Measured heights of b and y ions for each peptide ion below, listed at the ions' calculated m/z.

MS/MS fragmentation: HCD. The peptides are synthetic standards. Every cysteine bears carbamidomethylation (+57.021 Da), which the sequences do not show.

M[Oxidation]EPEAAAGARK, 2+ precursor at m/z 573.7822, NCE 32
147.113	4	y1
277.085	28	b2
431.272	8	y4
435.743	90	y9(2+)
502.310	12	y5
573.347	37	y6
644.384	20	y7
773.426	7	y8
870.479	100	y9

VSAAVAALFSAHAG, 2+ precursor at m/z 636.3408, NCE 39
147.076	1	y2
187.108	25	b2
258.145	43	b3
284.135	100	y3
329.182	65	b4
355.172	19	y4
428.250	5	b5
442.204	29	y5
472.253	7	y10(2+)
499.287	3	b6
543.291	6	y12(2+)
570.325	2	b7
589.273	23	y6
702.357	13	y7
773.394	15	y8
844.431	21	y9
943.500	7	y10
1014.537	3	y11
1085.574	2	y12
1172.606	2	y13

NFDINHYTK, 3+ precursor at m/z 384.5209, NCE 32
147.113	82	y1
248.160	60	y2
262.119	7	b2
274.645	39	y4(2+)
331.666	100	y5(2+)
377.146	2	b3
388.208	87	y6(2+)
411.224	82	y3
445.722	57	y7(2+)
519.256	2	y8(2+)
548.283	54	y4
662.326	84	y5
775.410	9	y6
890.437	9	y7

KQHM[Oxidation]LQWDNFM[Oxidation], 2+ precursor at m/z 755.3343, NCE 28
166.053	100	y1
257.161	12	b2
313.122	72	y2
394.220	12	b3
427.165	15	y3
541.255	9	b4
542.256	14	b8(2+)
599.277	38	b9(2+)
654.339	20	b5
672.811	32	b10(2+)
728.271	15	y5
782.398	27	b6
968.477	11	b7
1083.504	14	b8
1197.547	16	b9

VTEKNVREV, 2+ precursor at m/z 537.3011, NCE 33
118.086	1	y1
201.123	16	b2
372.722	22	y6(2+)
403.230	11	y3
414.240	4	b7(2+)
437.243	19	y7(2+)
458.261	1	b4
478.762	15	b8(2+)
487.767	100	y8(2+)
502.298	16	y4
572.304	3	b5
616.341	71	y5
671.372	2	b6
744.436	56	y6
827.473	1	b7
873.479	70	y7
956.516	2	b8
974.527	29	y8

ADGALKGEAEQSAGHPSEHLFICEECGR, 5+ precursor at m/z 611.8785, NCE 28
175.119	6	y1
187.071	61	b2
232.140	9	y2
244.093	31	b3
315.130	6	b4
392.171	23	y3
405.647	9	y6(2+)
462.189	6	y7(2+)
521.214	28	y4
556.309	7	b6
592.265	8	y9(2+)
624.954	11	b19(3+)
633.614	4	y16(3+)
650.256	34	y5
660.795	8	y10(2+)
662.625	10	y17(3+)
705.311	5	y18(3+)
760.360	6	b16(2+)
768.832	5	y12(2+)
810.287	100	y6
817.359	51	y13(2+)
834.025	6	y22(3+)
868.398	6	b18(2+)
876.724	12	y23(3+)
885.888	8	y14(2+)
914.399	16	y15(2+)
923.371	63	y7
936.927	6	b19(2+)
942.453	6	b10
993.433	19	y17(2+)
1070.439	58	y8
1183.523	13	y9

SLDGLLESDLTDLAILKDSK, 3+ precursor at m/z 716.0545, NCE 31
147.113	6	y1
201.123	82	b2
234.145	57	y2
316.150	32	b3
349.172	25	y3
373.172	29	b4
387.740	1	y7(2+)
477.267	30	y4
486.256	18	b5
501.795	1	y9(2+)
552.319	5	y10(2+)
590.351	43	y5
599.340	4	b6
608.861	8	y11(2+)
666.374	9	y12(2+)
703.435	27	y6
709.891	45	y13(2+)
728.383	4	b7
774.412	58	y14(2+)
815.415	2	b8
830.954	100	y15(2+)
887.556	26	y8
916.007	34	y17(2+)
930.441	1	b9
973.520	83	y18(2+)
1002.583	24	y9
1030.062	1	y19(2+)
1103.631	35	y10
1216.715	11	y11
1331.742	9	y12
1418.774	19	y13
1547.816	7	y14

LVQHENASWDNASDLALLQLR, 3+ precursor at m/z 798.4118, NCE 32
175.119	18	y1
213.160	8	b2
288.203	18	y2
341.218	4	b3
416.262	35	y3
440.220	2	b8(2+)
478.277	5	b4
529.346	59	y4
590.773	10	b10(2+)
607.320	12	b5
642.430	76	y5
647.794	7	b11(2+)
683.313	29	b12(2+)
713.467	100	y6
721.363	15	b6
784.342	6	b14(2+)
792.400	33	b7
826.551	43	y7
879.432	30	b8
941.578	51	y8
1028.610	85	y9
1065.511	8	b9
1099.647	17	y10
1180.538	19	b10
1213.690	13	y11
1294.581	5	b11
1328.717	7	y12
1365.618	3	b12
1567.677	3	b14

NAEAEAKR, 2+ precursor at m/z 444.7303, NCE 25
175.119	10	y1
186.087	54	b2
287.669	4	y5(2+)
303.214	4	y2
315.130	28	b3
352.190	24	y6(2+)
374.251	15	y3
386.167	7	b4
387.709	48	y7(2+)
503.294	25	y4
515.210	2	b5
574.331	84	y5
586.247	2	b6
703.373	100	y6
774.410	9	y7